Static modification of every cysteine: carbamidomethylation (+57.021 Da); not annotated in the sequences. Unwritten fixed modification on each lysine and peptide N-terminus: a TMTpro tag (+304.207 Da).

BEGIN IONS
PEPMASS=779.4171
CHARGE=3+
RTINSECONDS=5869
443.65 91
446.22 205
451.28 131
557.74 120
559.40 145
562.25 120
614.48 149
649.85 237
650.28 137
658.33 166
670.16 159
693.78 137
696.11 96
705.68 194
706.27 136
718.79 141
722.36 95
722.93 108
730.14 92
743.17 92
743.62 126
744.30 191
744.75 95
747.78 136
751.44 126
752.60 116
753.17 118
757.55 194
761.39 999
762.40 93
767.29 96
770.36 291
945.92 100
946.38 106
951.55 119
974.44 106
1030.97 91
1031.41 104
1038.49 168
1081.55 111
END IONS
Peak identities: 446.22 [y(4)] | 559.40 [y(5)] | 722.36 [y(6)] | 951.55 [y(8)] | 1038.49 [y(9)] | 562.25 [b(3)] | 614.48 [b(10)^2] | 649.85 [b(11)^2] | 974.44 [b(17)^2] | 1030.97 [b(18)^2] | 1081.55 [b(19)^2] | 945.92 [b(16)^2 or y(18)^2]
Candidate peptides:
- AADPGGLLDLASNDYLGLTR	0.90
Chemical formula: C96[13C]7H167N25[15N]2O34
Mass error: -2.1 ppm
Matched intensity: 26%
Backbone bonds with an ion: 10 of 19
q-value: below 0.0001
Protein match: 8-amino-7-oxononanoate synthase (KY5_0381c, A0A291Q0Z3)
Protein positions: 39-58
Order not shown by the fragments: A1-D3, P4-L10, N13-D14

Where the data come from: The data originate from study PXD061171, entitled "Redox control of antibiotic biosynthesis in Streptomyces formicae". Biological source: Streptomyces formicae. Sample conditions: material: whole-cell biomass; medium: SFM agar; time: 5 days growth. Enzyme used for proteolysis: trypsin. Data were collected with CID fragmentation on Orbitrap Eclipse. Fragments were measured at unit resolution, so match them within 0.5 m/z.